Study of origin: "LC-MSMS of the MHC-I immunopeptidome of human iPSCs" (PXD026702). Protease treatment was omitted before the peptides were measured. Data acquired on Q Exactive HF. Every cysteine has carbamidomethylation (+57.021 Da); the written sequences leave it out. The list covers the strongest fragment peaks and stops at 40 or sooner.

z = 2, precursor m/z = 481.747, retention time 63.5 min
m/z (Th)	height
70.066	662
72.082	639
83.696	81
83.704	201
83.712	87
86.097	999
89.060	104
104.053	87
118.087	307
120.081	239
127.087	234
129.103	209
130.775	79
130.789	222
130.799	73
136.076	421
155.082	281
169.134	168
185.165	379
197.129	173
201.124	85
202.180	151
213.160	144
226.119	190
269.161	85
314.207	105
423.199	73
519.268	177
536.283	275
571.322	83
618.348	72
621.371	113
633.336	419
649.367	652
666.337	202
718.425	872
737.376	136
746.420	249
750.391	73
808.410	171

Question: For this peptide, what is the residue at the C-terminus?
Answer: Tryptophan, symbol W.

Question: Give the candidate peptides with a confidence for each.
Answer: GPAAFSARW 0.99

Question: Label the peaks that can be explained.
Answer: {"70.066": "immonium P", "120.081": "immonium F", "127.087": "a2", "155.082": "b2", "226.119": "b3", "519.268": "y4", "666.337": "y5", "737.376": "y6", "808.410": "y7"}